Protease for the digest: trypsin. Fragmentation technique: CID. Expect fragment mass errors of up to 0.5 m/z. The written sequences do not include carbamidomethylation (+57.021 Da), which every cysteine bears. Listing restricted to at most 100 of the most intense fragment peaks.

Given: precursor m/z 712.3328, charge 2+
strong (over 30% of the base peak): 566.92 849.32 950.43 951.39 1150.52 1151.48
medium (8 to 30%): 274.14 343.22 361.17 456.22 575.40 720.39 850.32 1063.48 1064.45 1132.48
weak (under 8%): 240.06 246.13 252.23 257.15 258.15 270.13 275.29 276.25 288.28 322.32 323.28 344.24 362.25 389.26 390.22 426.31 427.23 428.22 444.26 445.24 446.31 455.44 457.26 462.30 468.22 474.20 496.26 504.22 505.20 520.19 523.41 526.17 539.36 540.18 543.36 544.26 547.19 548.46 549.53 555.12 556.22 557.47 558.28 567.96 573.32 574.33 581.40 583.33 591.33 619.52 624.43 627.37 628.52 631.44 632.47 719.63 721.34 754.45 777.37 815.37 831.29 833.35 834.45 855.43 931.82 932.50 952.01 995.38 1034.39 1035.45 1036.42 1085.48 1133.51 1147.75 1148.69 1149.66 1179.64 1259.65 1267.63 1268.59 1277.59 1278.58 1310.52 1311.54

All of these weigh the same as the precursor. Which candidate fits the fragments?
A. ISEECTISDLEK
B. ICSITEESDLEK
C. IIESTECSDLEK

The answer is B. The b and y ion matches total 11 for A, 18 for B and 10 for C.

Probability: 99%
Assignments: 246.13 a2 | 274.14 b2 | 276.25 y2 | 343.22 b3-H2O | 361.17 b3 | 362.25 b3 isotope | 389.26 y3 | 390.22 y3 isotope | 446.31 a4 | 456.22 b4-H2O | 457.26 b4-H2O isotope | 474.20 b4 | 504.22 y4 | 505.20 y4 isotope | 566.92 y10-H2O(2+) | 573.32 y5-H2O | 575.40 b5 | 591.33 y5 | 720.39 y6 | 721.34 y6 isotope | 831.29 y7-H2O | 833.35 b7 | 834.45 b7 isotope | 849.32 y7 | 850.32 y7 isotope | 932.50 y8-H2O | 950.43 y8 | 951.39 y8 isotope | 1035.45 b9 | 1036.42 b9 isotope | 1063.48 y9 | 1064.45 y9 isotope | 1132.48 y10-H2O | 1150.52 y10 | 1151.48 y10 isotope | 1277.59 b11 | 1278.58 b11 isotope | 1310.52 y11 | 1311.54 y11 isotope